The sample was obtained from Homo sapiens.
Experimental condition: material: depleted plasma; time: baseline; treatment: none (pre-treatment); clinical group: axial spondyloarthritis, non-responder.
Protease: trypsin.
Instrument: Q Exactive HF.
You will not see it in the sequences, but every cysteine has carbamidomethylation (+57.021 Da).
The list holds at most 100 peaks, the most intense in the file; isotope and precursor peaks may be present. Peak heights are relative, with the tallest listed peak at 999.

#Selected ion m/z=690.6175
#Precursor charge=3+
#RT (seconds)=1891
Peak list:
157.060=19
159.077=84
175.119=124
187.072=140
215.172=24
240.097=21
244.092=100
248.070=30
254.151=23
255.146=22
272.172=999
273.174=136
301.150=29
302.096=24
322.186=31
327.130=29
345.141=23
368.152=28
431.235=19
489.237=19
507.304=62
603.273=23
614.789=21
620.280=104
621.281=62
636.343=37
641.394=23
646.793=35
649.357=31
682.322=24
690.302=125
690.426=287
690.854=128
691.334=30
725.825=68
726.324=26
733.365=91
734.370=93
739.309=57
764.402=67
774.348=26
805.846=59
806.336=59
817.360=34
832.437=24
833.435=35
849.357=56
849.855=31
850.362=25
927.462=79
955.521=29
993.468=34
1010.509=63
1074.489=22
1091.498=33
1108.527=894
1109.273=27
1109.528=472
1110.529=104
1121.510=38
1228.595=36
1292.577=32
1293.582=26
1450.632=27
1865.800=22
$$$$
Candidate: ADGESCSASMM[+15.9949]YQEGKFR
Est. probability: 85%
Other contenders: ADGESCSASM[+15.9949]MYQEGKFR (10%)
Too few site-determining ions to place the modification firmly.
PTMs: oxidation on M11 | Chemical formula: C83H128N24O32S3 | Monoisotopic mass: 2068.8289 Da | Intensity explained: 24% | Cleavages seen: 15 of 17 | From protein: Antithrombin-III (SERPINC1, P01008) | Precursor neutral mass: 2068.831 Da
Identified fragments, assuming the first:
159.08  a2
175.12  y1
187.07  b2
244.09  b3
254.15  y4 2+
302.10  DGE internal
322.19  y2
507.30  y4
603.27  y9 2+
614.79  y10-CH4SO 2+
636.34  y5
646.79  y10 2+
682.32  y11 2+
725.83  y12 2+
726.32  y12 2+ isotope
764.40  y6
805.85  y13 2+
817.36  y14-CH4SO 2+
849.36  y14 2+
849.86  y14 2+ isotope
850.36  y14 2+ 2nd isotope
927.46  y7
1010.51  y8-CH4SO
1074.49  y8
1292.58  y10
1293.58  y10 isotope
1450.63  y12